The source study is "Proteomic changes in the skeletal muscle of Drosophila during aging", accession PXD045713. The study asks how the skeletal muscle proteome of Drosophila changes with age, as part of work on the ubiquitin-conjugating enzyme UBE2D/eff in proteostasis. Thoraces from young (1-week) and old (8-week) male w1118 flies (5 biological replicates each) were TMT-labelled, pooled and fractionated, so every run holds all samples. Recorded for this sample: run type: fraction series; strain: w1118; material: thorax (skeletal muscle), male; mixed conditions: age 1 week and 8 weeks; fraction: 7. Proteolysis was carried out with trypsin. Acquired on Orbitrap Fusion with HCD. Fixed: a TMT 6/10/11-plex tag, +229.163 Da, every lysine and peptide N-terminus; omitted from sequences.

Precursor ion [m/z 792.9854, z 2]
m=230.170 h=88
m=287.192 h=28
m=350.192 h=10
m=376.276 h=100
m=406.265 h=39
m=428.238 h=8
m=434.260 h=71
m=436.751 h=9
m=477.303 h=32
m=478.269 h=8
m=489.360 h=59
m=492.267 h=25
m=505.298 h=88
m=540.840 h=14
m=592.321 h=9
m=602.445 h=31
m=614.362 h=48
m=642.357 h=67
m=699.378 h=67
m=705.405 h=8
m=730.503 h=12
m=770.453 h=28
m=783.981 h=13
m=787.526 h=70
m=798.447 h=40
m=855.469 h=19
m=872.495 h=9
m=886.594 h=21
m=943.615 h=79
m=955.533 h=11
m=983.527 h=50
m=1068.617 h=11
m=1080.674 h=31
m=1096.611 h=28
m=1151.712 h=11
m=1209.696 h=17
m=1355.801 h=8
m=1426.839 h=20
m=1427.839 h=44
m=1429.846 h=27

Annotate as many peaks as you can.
{"230.170": "intact tag", "287.192": "b1", "350.192": "b5++", "376.276": "y1", "406.265": "a2", "428.238": "b7++", "434.260": "b2", "477.303": "a3", "489.360": "y2", "492.267": "b8++", "505.298": "b3", "540.840": "y8++", "602.445": "y3", "614.362": "a4", "642.357": "b4", "699.378": "b5", "730.503": "y4", "770.453": "a6", "783.981": "p-H2O++", "787.526": "y5", "798.447": "b6", "855.469": "b7", "886.594": "y6", "943.615": "y7", "955.533": "a8", "983.527": "b8", "1068.617": "a9", "1080.674": "y8", "1096.611": "b9", "1151.712": "y9", "1209.696": "b10"}

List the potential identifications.
GFAHGVGQIIK
Posterior probability: 0.99
Also possible: none in contention

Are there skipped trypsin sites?
It has none.

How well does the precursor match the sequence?
theoretical_mz=792.9849; error=+0.6 ppm.